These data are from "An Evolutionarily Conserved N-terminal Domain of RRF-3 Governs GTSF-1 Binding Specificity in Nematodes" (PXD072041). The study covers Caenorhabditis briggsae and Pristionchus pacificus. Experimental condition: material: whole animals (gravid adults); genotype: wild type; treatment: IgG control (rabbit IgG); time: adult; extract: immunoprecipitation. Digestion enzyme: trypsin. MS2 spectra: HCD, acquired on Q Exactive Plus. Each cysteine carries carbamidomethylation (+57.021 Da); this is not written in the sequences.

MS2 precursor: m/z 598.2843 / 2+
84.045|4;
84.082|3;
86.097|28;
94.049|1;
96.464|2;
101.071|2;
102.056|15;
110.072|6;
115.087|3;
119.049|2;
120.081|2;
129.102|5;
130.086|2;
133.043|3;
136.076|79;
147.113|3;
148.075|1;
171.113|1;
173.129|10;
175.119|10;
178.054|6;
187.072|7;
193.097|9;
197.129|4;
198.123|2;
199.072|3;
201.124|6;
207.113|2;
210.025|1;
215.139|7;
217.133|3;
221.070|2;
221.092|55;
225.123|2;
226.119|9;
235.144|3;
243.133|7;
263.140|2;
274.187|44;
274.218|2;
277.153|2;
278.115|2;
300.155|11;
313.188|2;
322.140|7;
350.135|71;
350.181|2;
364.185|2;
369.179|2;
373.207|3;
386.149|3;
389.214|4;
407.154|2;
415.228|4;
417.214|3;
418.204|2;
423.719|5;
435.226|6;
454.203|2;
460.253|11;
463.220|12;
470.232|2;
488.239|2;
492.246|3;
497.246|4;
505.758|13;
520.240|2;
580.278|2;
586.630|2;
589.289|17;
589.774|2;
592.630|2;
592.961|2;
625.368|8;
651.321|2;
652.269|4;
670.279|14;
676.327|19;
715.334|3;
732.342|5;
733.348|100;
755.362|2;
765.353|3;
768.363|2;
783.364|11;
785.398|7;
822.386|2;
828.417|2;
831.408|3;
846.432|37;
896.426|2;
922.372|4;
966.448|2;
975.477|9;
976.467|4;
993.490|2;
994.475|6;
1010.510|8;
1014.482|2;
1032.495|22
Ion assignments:
y1: 175.119
y2: 274.187
y3: 389.214
y4: 460.253
y5: 589.289
y6: 676.327
y7: 733.348
y8: 846.432
y8^2: 423.719
y9: 975.477
y9^2: 488.239
y10: 1032.495
b2: 221.092
b3: 350.135
b4: 463.220
b5: 520.240
b9: 922.372
y7-H2O: 715.334
y8-H2O: 828.417
y10-H2O: 1014.482
a2: 193.097
a3: 322.140
a4: 435.226
a5: 492.246
precursor-NH3^2: 589.774
internal-LG: 171.113
internal-GE: 187.072
internal-EL-CO: 215.139
internal-EL-H2O: 225.123
internal-EL: 243.133
internal-GEL: 300.155
E-H2O immonium: 84.045
L/I immonium: 86.097
E immonium: 102.056
Y immonium: 136.076
Possible peptides:
  YGELGSEADVR [99%]
Modifications: none; Formula: C50H78N14O20; Precursor mass error: +2.0 ppm; Share of listed intensity explained: 73%; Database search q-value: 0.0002; Protein: Ribosomal RNA-processing protein 40 (WBGene00278534, A0A2A6C4Z9); Observed mass: 1194.554 Da; Residues whose order the peaks leave open: none